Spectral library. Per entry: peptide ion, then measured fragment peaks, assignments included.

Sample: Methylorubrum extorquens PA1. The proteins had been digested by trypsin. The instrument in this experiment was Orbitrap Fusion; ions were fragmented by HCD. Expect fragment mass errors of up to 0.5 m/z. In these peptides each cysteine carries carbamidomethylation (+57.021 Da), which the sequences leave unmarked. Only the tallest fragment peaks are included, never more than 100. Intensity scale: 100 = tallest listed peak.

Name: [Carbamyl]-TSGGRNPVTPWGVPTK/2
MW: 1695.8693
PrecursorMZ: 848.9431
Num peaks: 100
129.2 2 y1-H2O
130.2 7
136.3 3
147.2 8 y1
157.0 3
171.2 5
172.1 3
196.0 3
199.2 6
226.1 3
227.0 3
248.3 10 y2
254.2 7
283.3 3
309.2 4
327.3 12 y3-H2O
341.0 12
342.2 3
345.2 100 y3
346.2 3
364.2 5
373.1 12
373.9 3
402.4 7
412.3 8
439.2 3
440.3 7
441.9 3
444.4 6 y4
445.3 3
448.3 11 b9-H2O^2
476.7 3
484.1 4
489.0 3
501.3 6 y5
502.3 5
538.1 4
552.5 3
588.6 7
591.2 3
594.3 3
598.9 4
607.3 4
616.2 11 b6
631.2 6
642.7 3
655.9 4
661.5 4
667.4 4
674.4 3
716.1 5
723.8 3
768.8 3
774.8 3
776.9 4
784.4 20 y7
785.4 7 y7 iso1
792.1 3
795.4 3 b8-NH3
796.5 6
812.4 4 b8
813.6 3
827.5 45
828.3 3
831.4 3
840.3 21 parent-H2O^2
841.1 3
851.5 3
867.4 4 y8-H2O
869.5 7
885.4 4
899.7 3
909.7 4
913.5 27 b9
914.5 12 b9 iso1
990.5 3
1011.6 3
1047.5 3
1072.7 3
1081.6 9 y10
1100.1 4
1168.9 6
1196.5 6 b11
1210.7 6
1236.8 5
1253.8 9 b12
1254.7 7 b12 iso1
1309.1 3
1309.8 9
1324.7 23 a13
1325.8 6
1330.9 5
1335.8 5
1336.9 4
1352.8 56 b13
1353.8 40 b13 iso1
1507.0 3
1507.8 3
1550.9 3 b15
1567.4 5
Confidence in the match: fairly confident

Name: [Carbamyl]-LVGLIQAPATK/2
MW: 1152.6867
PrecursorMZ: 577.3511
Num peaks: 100
120.2 2
129.1 32 a1
130.3 4
143.0 3
147.1 9 y1
157.1 45 b1
158.0 1
169.1 2
171.0 2
185.2 8
199.2 2
200.2 1
213.2 4
227.2 2
228.1 1
232.1 1
239.9 2
242.1 5
248.2 5 y2
252.1 3
255.5 2
256.1 26 b2
270.2 19
284.3 5
288.3 1
296.5 1
299.0 1
311.4 1
313.2 100 b3
314.2 5
319.3 3 y3
341.2 2
342.1 1
350.5 1
352.1 1
353.1 1
355.1 7
360.4 1
364.7 5 y7^2
368.3 2
380.3 2
381.6 3
383.3 4
384.3 1
396.3 2
398.2 8
411.0 1
412.2 2
416.2 63 y4
417.3 5 y4 iso1
421.3 2 y8^2
426.2 30 b4
427.3 4 b4 iso1
440.0 2
450.1 1
452.2 1
453.2 1
469.3 6 y5-H2O
472.3 1
483.2 4
487.3 28 y5
488.1 4 y5 iso1
496.4 2
499.5 3
504.4 2
511.3 4
539.4 9 b5
554.6 2
555.9 2
579.4 1
582.3 4
589.5 1
597.4 9 y6-H2O
598.4 15 y6-NH3
599.3 2 y6-NH3 iso1
615.3 35 y6
616.4 5 y6 iso1
624.6 1
629.8 2
647.4 2
667.5 1
669.9 2
672.5 1
673.3 2
696.2 1
702.5 2
710.6 2
712.7 2
721.5 2
728.5 47 y7
729.5 9 y7 iso1
730.3 2
738.4 4 b7
753.2 2
841.6 9 y8
898.6 43 y9
899.6 9 y9 iso1
900.5 2
997.6 9 y10
998.7 3 y10 iso1
Confidence in the match: fairly confident